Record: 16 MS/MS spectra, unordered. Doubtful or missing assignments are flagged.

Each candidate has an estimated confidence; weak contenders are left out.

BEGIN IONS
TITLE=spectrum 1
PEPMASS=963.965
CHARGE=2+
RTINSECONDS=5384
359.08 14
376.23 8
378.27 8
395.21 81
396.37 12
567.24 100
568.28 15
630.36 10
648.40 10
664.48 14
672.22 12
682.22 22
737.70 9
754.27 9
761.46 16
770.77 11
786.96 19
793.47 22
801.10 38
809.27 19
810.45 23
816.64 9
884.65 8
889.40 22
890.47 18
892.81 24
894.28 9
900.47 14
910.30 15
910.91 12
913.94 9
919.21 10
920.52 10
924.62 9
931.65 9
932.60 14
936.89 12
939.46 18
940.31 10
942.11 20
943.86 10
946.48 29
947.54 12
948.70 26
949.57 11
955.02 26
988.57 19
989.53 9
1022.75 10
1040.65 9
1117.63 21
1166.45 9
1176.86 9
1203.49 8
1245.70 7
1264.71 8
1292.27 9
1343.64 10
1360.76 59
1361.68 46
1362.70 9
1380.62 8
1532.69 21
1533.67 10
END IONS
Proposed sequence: (tmt)-ETSTLQVEQN(deam)GDYGR
Estimated confidence: confident
Matched intensity: 54% | Source protein: La-related protein 4 (LARP4, Q71RC2) | Stretches of unproven order: T2-S3, G11-D12, Y13-R15
Fragment matches: b1 (359.08), y3-17 (378.27), y3 (395.21), y3+i (396.37), y5 (567.24), y5+i (568.28), b4-18 (630.36), b4 (648.40), y6 (682.22), b5 (761.46), y7 (810.45), b6 (889.40), y8 (939.46), y8+i (940.31), precursor-18(2+) (955.02), b7 (988.57), b7+i (989.53), b8 (1117.63), y10 (1166.45), b9 (1245.70), b10-17 (1343.64), b10 (1360.76), b10+i (1361.68), y12 (1380.62), b12 (1532.69), b12+i (1533.67)

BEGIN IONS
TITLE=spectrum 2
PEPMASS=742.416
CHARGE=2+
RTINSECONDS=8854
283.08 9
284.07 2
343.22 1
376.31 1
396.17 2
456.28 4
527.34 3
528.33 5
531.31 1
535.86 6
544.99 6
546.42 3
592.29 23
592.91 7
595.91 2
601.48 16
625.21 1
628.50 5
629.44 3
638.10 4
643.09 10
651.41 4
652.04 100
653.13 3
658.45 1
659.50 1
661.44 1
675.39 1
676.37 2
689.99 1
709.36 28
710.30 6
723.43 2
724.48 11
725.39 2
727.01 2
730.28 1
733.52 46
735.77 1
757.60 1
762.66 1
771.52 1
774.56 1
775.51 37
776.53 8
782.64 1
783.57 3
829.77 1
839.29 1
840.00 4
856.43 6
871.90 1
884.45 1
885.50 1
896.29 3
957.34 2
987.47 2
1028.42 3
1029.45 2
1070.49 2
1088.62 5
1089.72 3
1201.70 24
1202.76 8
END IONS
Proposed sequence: (tmt)-LIATFPDTLTY
Estimated confidence: confident
Matched intensity: 45% | Source protein: Integrin alpha-6 (ITGA6, P23229) | Stretches of unproven order: L1-I2, P6-T8, T10-Y11
Fragment matches: y2 (283.08), y3 (396.17), b2 (456.28), b3 (527.34), b4 (628.50), b4+i (629.44), y6 (709.36), y6+i (710.30), precursor-18(2+) (733.52), b5 (775.51), b5+i (776.53), y7 (856.43), y9 (1028.42), y9+i (1029.45), b8 (1088.62), b8+i (1089.72), b9 (1201.70), b9+i (1202.76)

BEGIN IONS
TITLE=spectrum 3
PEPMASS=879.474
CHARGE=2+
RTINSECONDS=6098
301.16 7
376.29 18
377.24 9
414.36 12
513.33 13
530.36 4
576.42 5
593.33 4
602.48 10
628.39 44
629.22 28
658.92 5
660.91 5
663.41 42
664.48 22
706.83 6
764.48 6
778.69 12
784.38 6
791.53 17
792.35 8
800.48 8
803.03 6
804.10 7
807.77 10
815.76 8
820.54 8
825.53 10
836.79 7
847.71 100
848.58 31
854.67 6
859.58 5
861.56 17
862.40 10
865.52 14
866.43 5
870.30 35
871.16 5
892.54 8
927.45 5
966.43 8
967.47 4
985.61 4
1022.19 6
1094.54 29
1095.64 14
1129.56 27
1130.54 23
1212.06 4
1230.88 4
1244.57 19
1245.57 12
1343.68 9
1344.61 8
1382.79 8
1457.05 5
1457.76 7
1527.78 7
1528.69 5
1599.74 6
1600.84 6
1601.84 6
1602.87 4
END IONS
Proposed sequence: (tmt)-ALVDYTSDSAEK(tmt) at M+1
Estimated confidence: confident
Matched intensity: 50% | Source protein: Methionine synthase reductase (MTRR, Q9UBK8) | Stretches of unproven order: S7-D8, A10-E11
Fragment matches: b1 (301.16), y1 (376.29), b2 (414.36), b3 (513.33), y3 (576.42), b4 (628.39), y4 (663.41), y4+i (664.48), b5 (791.53), b5+i (792.35), y6 (865.52), y6+i (866.43), precursor-18(2+) (870.30), b6 (892.54), y7 (966.43), y7+i (967.47), b8 (1094.54), b8+i (1095.64), y8 (1129.56), y8+i (1130.54), y9 (1244.57), y9+i (1245.57), y10 (1343.68), y10+i (1344.61)

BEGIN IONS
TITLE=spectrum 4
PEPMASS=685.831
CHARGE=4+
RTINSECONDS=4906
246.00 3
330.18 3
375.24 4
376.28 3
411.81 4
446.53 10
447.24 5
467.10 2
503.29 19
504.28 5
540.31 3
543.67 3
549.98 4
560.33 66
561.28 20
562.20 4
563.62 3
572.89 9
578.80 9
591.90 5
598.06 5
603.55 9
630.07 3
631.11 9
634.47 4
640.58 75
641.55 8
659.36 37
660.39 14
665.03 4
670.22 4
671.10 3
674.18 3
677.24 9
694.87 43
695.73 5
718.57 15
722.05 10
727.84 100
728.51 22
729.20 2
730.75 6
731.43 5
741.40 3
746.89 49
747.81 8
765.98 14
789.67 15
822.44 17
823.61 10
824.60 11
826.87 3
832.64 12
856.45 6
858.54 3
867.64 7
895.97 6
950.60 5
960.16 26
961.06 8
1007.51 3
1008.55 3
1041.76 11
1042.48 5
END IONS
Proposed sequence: (tmt)-N(deam)NYRNAHSATTWSGQYVGGAEAR
Estimated confidence: tentative
Alternatives: (tmt)-NNYRN(deam)AHSATTWSGQYVGGAEAR - doubtful; (tmt)-NN(deam)YRNAHSATTWSGQYVGGAEAR - doubtful
Source protein: Streptavidin (P22629)
Fragment matches for the first candidate: y7(2+) (330.18), y3 (375.24), y8(2+) (411.81), y5 (503.29), y6 (560.33), y6+i (561.28), b13(3+) (578.80), b15(3+) or y12(2+) (640.58), y7 (659.36), y7+i (660.39), b16(3+) (694.87), b11-18(2+) or b17-18(3+) (722.05), b17(3+) (727.84), b18(3+) (746.89), b19(3+) (765.98), b20(3+) (789.67), y8 (822.44), y8+i (823.61), b21(3+) (832.64), b13(2+) (867.64), b14(2+) (895.97), y9 (950.60), b15(2+) (960.16), y10 (1007.51), y10+i (1008.55), b16(2+) (1041.76)

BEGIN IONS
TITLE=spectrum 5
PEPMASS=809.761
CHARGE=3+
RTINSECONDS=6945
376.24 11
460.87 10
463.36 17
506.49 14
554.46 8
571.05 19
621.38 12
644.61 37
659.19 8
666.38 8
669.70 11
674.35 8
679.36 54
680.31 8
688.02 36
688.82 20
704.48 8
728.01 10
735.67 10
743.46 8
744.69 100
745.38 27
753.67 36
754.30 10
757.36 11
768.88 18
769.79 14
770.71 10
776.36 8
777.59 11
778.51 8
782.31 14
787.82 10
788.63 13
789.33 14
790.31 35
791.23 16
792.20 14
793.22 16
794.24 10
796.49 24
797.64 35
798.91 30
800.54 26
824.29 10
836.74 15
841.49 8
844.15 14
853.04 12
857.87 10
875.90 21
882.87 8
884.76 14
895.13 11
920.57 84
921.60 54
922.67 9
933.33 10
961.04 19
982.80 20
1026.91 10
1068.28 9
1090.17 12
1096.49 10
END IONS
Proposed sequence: (tmt)-FANHVNVEFSMPTTSASK(tmt) at M+2
Estimated confidence: confident
Matched intensity: 37% | Source protein: Stonin-2 (STON2, Q8WXE9) | Stretches of unproven order: F1-N6, P12-T14, S15-A16
Fragment matches: y1 (376.24), y2 (463.36), b7(2+) (506.49), b8(2+) (571.05), y4 (621.38), b9(2+) (644.61), b10(2+) (688.02), y5-18 (704.48), b11-18(2+) (744.69), b11(2+) (753.67), y12(2+) (757.36), y7 (920.57), y7+i (921.60)

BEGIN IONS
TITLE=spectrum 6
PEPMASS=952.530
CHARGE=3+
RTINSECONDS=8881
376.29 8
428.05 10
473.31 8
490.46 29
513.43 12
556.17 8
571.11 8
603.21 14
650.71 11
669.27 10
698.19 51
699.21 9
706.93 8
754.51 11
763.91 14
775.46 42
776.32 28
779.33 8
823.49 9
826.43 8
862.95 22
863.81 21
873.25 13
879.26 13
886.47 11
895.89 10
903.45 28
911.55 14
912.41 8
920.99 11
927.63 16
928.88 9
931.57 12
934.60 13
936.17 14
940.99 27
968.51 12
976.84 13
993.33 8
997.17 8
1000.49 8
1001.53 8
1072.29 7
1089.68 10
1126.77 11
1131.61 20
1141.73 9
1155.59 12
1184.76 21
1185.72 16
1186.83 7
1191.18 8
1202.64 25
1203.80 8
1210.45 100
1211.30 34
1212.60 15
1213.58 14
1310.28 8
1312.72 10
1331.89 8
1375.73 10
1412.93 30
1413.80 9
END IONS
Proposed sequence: (tmt)-ASELPVSEVASILQADLQN(deam)GLNK(tmt)
Estimated confidence: fairly confident
Matched intensity: 44% | Source protein: Calcium-transporting ATPase type 2C member 1 (ATP2C1, P98194) | Stretches of unproven order: A1-V6, S7-V9, D16-L17, N19-G20
Fragment matches: y1 (376.29), y2-17 (473.31), y2 (490.46), y3 (603.21), b11(2+) (650.71), b12-18(2+) (698.19), b12(2+) (706.93), b13-18(2+) (754.51), b13(2+) (763.91), y5 (775.46), y12(2+) (779.33), b6 (826.43), b15(2+) (862.95), y6-17 (886.47), y6 (903.45), b16-18(2+) (911.55), b19-18(2+) (1089.68), y8 (1131.61), b9 (1141.73), y9 (1202.64), y9+i (1203.80), b10 (1212.60), b10+i (1213.58), y10-18 (1312.72), b12 (1412.93), b12+i (1413.80)

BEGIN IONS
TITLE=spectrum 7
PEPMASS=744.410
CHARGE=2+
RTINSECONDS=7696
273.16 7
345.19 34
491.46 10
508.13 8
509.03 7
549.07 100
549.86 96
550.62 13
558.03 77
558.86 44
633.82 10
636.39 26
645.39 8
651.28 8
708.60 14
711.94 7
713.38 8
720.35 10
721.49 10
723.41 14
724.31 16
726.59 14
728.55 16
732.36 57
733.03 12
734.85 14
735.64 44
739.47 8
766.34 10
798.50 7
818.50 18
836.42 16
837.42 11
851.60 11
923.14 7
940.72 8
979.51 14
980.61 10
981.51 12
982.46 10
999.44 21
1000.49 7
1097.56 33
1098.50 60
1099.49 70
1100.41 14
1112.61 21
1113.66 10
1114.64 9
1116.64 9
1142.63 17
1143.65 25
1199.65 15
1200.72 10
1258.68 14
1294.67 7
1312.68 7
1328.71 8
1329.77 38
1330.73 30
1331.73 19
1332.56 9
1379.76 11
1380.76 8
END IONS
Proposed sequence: (tmt)-DYQLSYLSLR at M+1
Estimated confidence: confident
Matched intensity: 28% | Source protein: Sodium bicarbonate cotransporter 3 (SLC4A7, Q9Y6M7) | Stretches of unproven order: L4-S5
Fragment matches: b1 (345.19), b2 (508.13), b3 (636.39), y5 (651.28), a4 or y6-17 (721.49), b4-17 (732.36), precursor-18(2+) (734.85), b5-18 (818.50), b5 (836.42), b5+i (837.42), y7 (851.60), y8 (979.51), y8+i (980.61), b6-18 (981.51), b6 (999.44), b6+i (1000.49), b7 (1112.61), b7+i (1113.66), y9 (1142.63), b8 (1199.65), b8+i (1200.72), b9-18 (1294.67), b9 (1312.68)

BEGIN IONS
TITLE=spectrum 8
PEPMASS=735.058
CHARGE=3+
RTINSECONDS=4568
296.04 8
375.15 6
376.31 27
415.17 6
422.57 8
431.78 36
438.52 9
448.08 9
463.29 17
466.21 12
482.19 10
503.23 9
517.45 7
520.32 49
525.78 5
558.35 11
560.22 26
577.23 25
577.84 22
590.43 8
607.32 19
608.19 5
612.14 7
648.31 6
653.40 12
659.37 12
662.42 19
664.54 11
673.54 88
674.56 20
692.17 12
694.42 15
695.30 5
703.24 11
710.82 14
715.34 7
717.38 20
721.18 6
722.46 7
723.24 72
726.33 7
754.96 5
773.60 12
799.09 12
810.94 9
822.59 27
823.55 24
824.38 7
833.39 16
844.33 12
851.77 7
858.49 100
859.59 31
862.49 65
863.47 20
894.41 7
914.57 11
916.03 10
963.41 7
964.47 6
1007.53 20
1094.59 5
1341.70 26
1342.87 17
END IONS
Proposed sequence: (tmt)-SIQN(deam)GQPPTSTPASSGSK(tmt)
Estimated confidence: leaning
Alternatives: (tmt)-SIQNGQ(deam)PPTSTPASSGSK(tmt) - doubtful
Source protein: Signal-induced proliferation-associated 1-like protein 3 (SIPA1L3, O60292)
Fragment matches for the first candidate: y1 (376.31), y7(2+) (431.78), y2 (463.29), y8(2+) (482.19), y3-17 (503.23), y3 (520.32), y9(2+) (525.78), b3 (558.35), b9(2+) (577.23), y4-17 (590.43), y4 (607.32), y4+i (608.19), b11-18(2+) (662.42), y12-18(2+) (664.54), y12(2+) (673.54), y5 (694.42), y5+i (695.30), b14(2+) (799.09), b15-18(2+) (833.39), b6 (858.49), b6+i (859.59), y7 (862.49), y7+i (863.47), b17(2+) (914.57), y8 (963.41), b11 (1341.70), b11+i (1342.87)

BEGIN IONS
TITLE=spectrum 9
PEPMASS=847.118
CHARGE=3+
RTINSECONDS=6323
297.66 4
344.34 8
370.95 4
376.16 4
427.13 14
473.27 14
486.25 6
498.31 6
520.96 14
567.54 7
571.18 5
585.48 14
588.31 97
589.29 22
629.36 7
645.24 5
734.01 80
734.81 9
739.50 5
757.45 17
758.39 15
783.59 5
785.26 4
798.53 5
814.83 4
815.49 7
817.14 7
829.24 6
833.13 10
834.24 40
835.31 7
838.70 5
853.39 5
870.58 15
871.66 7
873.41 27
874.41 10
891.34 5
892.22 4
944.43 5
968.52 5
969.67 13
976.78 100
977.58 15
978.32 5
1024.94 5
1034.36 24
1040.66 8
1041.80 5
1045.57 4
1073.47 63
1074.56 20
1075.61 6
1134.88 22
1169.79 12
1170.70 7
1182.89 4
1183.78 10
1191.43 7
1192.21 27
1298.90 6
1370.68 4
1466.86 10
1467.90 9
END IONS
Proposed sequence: (tmt)-NEN(deam)GIDAEPAEEAVIQK(tmt)PR
Estimated confidence: confident
Matched intensity: 75% | Source protein: Transmembrane protein 237 (TMEM237, Q96Q45) | Stretches of unproven order: I5-D6, P9-A10, P18-R19
Fragment matches: b1 (344.34), b2 (473.27), y7(2+) (520.96), b3-17 (571.18), y8(2+) (585.48), b3 (588.31), b3+i (589.29), y3 (629.36), b4 (645.24), y11(2+) (734.01), y4-18 (739.50), y4 (757.45), y12(2+) (798.53), y13(2+) (834.24), y5 (870.58), y5+i (871.66), b6 (873.41), b6+i (874.41), b7 (944.43), y6 (969.67), y16(2+) (976.78), y17(2+) (1034.36), y7 (1040.66), y7+i (1041.80), b8 (1073.47), b8+i (1074.56), b17(2+) (1134.88), y8 (1169.79), y9 (1298.90), b11 (1370.68), y11 (1466.86), y11+i (1467.90)

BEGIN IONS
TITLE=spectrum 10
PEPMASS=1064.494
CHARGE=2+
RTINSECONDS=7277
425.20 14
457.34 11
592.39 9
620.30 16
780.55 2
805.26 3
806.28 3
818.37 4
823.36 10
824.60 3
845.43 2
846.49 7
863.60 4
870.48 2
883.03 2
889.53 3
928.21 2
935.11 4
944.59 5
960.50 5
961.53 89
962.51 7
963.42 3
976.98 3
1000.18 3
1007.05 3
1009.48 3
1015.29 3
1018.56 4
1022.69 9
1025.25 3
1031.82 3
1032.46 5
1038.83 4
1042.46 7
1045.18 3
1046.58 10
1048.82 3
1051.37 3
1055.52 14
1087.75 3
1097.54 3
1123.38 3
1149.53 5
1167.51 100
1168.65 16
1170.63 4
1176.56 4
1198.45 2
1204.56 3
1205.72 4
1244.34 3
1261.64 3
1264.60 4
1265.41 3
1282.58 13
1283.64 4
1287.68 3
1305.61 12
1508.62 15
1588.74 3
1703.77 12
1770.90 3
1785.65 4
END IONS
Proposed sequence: (tmt)-LNYPEN(deam)GWTPGEDSYR
Estimated confidence: confident
Matched intensity: 75% | Source protein: Neuropilin-1 (NRP1, O14786) | Stretches of unproven order: P4-E5, P10-E12, S14-R16
Fragment matches: y3 (425.20), b2 (457.34), a3 (592.39), b3 (620.30), y7-18 (805.26), y7-17 (806.28), a5 (818.37), y7 (823.36), b5 (846.49), b6-17 (944.59), b6 (961.53), b6+i (962.51), b7 (1018.56), precursor-18(2+) (1055.52), y10-18 (1149.53), y10 (1167.51), y10+i (1168.65), a8 (1176.56), b8 (1204.56), y11-18 (1264.60), y11 (1282.58), y11+i (1283.64), b9-18 (1287.68), b9 (1305.61), y13 (1508.62), b12 (1588.74), b13 (1703.77), y15 (1785.65)

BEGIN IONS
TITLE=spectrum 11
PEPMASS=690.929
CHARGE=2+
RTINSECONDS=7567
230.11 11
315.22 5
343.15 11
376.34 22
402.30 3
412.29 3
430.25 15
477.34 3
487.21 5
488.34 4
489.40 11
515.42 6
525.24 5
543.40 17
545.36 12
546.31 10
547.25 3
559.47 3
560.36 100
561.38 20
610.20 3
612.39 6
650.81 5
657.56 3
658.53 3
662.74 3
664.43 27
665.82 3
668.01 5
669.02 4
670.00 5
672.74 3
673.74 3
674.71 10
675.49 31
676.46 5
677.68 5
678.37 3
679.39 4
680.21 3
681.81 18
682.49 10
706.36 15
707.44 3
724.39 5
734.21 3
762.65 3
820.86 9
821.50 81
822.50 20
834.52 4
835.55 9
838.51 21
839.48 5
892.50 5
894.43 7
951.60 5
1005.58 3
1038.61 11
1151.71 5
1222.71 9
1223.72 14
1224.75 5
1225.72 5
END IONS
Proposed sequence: (tmt)-LSIYN(deam)ALK(tmt)
Estimated confidence: confident
Matched intensity: 64% | Source protein: Plectin (PLEC, Q15149) | Stretches of unproven order: none
Fragment matches: a1 (315.22), b1 (343.15), y1 (376.34), a2 (402.30), b2-18 (412.29), b2 (430.25), y2 (489.40), a3 (515.42), b3 (543.40), y3 (560.36), y3+i (561.38), y4 (675.49), y4+i (676.46), precursor-18(2+) (681.81), b4 (706.36), b4+i (707.44), b5 (821.50), b5+i (822.50), y5 (838.51), y5+i (839.48), b6 (892.50), y6 (951.60), b7 (1005.58), y7 (1038.61)

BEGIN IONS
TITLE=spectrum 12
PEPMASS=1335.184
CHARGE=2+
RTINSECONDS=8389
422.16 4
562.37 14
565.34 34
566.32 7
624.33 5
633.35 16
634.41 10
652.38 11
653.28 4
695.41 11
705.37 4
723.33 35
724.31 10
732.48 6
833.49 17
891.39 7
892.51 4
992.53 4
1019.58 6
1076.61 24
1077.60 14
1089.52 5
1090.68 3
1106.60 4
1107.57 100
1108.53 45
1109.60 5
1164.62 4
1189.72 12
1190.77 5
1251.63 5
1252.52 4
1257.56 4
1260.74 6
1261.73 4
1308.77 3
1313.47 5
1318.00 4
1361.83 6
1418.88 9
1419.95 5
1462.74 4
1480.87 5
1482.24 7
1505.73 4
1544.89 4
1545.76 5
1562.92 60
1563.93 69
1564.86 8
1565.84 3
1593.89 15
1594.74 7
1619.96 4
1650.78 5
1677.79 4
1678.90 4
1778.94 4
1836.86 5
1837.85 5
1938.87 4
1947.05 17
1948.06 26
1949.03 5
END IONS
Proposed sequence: (tmt)-YD(cam)SAPATDGSGTALGWTVAWK(tmt)
Estimated confidence: leaning
Fragment matches: y2 (562.37), b2 (565.34), b2+i (566.32), a3 (624.33), y3 (633.35), b3 (652.38), b3+i (653.28), a4 (695.41), b4-18 (705.37), b4 (723.33), b4+i (724.31), y4 (732.48), y5 (833.49), b6 (891.39), b6+i (892.51), b7 (992.53), y6 (1019.58), y7 (1076.61), y7+i (1077.60), b8-18 (1089.52), b8-18+i (1090.68), b8 (1107.57), b8+i (1108.53), b9 (1164.62), y8 (1189.72), y8+i (1190.77), b10 (1251.63), b10+i (1252.52), y9 (1260.74), y9+i (1261.73), b11 (1308.77), y10 (1361.83), y11 (1418.88), y11+i (1419.95), b13-18 (1462.74), y12 (1505.73), y13-18 (1544.89), y13-17 (1545.76), y13 (1562.92), y13+i (1563.93), b14 (1593.89), b14+i (1594.74), b15 (1650.78), y14 (1677.79), y14+i (1678.90), y15 (1778.94), b16 (1836.86), b16+i (1837.85), y17 (1947.05)

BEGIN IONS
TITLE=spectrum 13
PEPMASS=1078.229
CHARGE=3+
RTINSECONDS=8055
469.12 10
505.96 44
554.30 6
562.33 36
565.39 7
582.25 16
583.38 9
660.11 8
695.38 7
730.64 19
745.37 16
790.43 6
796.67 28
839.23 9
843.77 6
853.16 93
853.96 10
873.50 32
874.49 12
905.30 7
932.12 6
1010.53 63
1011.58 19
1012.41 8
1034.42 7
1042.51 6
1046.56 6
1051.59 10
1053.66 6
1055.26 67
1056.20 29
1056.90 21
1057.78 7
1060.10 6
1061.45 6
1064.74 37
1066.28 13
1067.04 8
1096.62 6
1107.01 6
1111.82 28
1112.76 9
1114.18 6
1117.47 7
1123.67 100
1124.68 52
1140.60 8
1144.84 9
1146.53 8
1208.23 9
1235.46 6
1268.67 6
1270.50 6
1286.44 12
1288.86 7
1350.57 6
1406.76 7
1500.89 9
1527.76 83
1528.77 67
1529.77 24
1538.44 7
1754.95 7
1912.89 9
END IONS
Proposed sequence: (tmt)-VVTSEQHIPVSANLPSGYLGYQELGMGR at M+1
Estimated confidence: fairly confident
Alternatives: (tmt)-VVTSEQ(deam)HIPVSANLPSGYLGYQELGMGR - doubtful
Matched intensity: 61% | Source protein: Dedicator of cytokinesis protein 9 (DOCK9, Q9BZ29) | Stretches of unproven order: V1-E5, H7-V10, S11-A12, P15-G20, Q22-M26, G27-R28
Fragment matches for the first candidate: b7(2+) or y9(2+) (505.96), b8(2+) or y10(2+) (562.33), b12-18(2+) (730.64), b5 (745.37), y7 (790.43), b13(2+) (796.67), b14(2+) (853.16), b6 (873.50), b6+i (874.49), y9 or b7 (1010.53), b18(2+) or y20(2+) (1055.26), b19(2+) or y21(2+) (1111.82), b8 or y10 (1123.67), b20(2+) (1140.60), y11-18 (1268.67), b26(2+) (1500.89), y14 (1527.76), y14+i (1528.77), y16 (1754.95), y18 (1912.89)

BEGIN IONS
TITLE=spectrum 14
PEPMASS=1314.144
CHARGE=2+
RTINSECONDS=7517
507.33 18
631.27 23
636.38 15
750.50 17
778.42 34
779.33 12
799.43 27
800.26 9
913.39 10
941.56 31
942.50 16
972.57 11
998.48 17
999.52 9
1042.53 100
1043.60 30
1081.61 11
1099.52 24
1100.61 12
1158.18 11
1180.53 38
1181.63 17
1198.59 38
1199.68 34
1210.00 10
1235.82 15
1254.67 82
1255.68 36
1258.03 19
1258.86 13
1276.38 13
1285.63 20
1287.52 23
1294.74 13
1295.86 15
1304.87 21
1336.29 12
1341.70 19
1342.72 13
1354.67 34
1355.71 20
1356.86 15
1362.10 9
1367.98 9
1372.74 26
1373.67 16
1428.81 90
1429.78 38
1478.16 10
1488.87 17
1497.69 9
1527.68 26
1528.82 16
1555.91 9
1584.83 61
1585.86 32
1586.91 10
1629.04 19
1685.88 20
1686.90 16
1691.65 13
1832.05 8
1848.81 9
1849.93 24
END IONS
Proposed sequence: (tmt)-DTQGFYGTVSSPDSGVYEMK(tmt) at M+1
Estimated confidence: confident
Matched intensity: 78% | Source protein: Protein mono-ADP-ribosyltransferase PARP14 (PARP14, Q460N5) | Stretches of unproven order: D1-G4, P12-D13, S14-V16, M19-K20
Fragment matches: y2 (507.33), b4 (631.27), y3 (636.38), a5 (750.50), b5 (778.42), b5+i (779.33), y4 (799.43), y4+i (800.26), a6 (913.39), b6 (941.56), b6+i (942.50), b7 (998.48), b7+i (999.52), y7 (1042.53), y7+i (1043.60), b8-18 (1081.61), b8 (1099.52), b8+i (1100.61), b9-18 (1180.53), b9 (1198.59), b9+i (1199.68), y9 (1254.67), y9+i (1255.68), b10 (1285.63), precursor-18(2+) (1304.87), y10 (1341.70), y10+i (1342.72), b11-18 (1354.67), b11-18+i (1355.71), b11 (1372.74), b11+i (1373.67), y11 (1428.81), y11+i (1429.78), y12 (1527.68), y12+i (1528.82), b13 (1584.83), b13+i (1585.86), y14 (1685.88), y14+i (1686.90), y15 (1848.81)

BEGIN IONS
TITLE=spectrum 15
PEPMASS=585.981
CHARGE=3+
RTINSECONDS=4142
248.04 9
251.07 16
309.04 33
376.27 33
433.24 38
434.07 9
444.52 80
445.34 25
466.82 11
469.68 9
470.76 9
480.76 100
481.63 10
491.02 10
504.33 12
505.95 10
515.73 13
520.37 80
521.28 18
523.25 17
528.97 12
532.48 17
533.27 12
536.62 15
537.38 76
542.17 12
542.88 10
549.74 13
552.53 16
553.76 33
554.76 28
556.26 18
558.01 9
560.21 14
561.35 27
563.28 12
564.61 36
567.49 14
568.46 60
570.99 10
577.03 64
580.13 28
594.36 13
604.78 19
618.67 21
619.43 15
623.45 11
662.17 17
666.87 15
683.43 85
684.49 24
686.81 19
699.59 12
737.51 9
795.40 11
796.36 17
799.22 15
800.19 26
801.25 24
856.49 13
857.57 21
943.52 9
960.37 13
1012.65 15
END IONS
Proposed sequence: (tmt)-RDN(deam)TNEIYSGK(tmt)
Estimated confidence: leaning
Alternatives: (tmt)-RDNTN(deam)EIYSGK(tmt) - doubtful
Source protein: Integrin beta-1 (ITGB1, P05556)
Fragment matches for the first candidate: b3(2+) (309.04), y1 (376.27), y2 (433.24), y2+i (434.07), b6(2+) (480.76), y3 (520.37), y3+i (521.28), b7(2+) (537.38), y8(2+) (570.99), precursor-18(3+) (580.13), y4 (683.43), y4+i (684.49), y5 (796.36), b6 (960.37)

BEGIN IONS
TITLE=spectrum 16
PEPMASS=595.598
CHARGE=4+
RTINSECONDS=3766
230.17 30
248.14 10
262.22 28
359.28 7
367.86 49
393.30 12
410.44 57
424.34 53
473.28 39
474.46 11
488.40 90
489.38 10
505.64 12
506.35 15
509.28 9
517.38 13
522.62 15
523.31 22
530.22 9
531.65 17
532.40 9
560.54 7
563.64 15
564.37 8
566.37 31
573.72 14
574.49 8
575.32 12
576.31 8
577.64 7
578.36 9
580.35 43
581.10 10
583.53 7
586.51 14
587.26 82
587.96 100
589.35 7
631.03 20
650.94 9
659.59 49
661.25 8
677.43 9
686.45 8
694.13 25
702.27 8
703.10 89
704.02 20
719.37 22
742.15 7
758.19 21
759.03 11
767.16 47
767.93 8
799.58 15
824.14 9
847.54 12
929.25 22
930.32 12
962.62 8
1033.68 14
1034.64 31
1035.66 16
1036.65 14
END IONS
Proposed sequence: (tmt)-VH(cam)GPGIQSGTTNK(tmt)PNK(tmt)
Estimated confidence: leaning
Fragment matches: b2(2+) (262.22), y1-17 (359.28), b5(2+) (367.86), b6(2+) (424.34), y2-17 or y4(2+) (473.28), b7(2+) (488.40), b2 (523.31), b8(2+) (531.65), b9(2+) (560.54), b3 (580.35), y3 (587.26), y7(2+) or b14(3+) (631.03), y8(2+) (659.59), b11(2+) (661.25), b4 (677.43), y9(2+) (703.10), y10(2+) (767.16), b6 (847.54), y14(2+) (929.25)

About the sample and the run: Sample origin: Homo sapiens. Reduction with DTT, chloroacetamide alkylation, trypsin digestion, C18 desalting, TMT10plex labeling, pooled, high-pH reversed-phase fractionation into 8 fractions; nano-LC C18 50 cm, Orbitrap Fusion, multinotch SPS-MS3 quantitation. Digestion of the proteins employed trypsin. Instrument = Orbitrap Fusion; fragmentation = CID. Expect fragment mass errors of up to 0.5 m/z.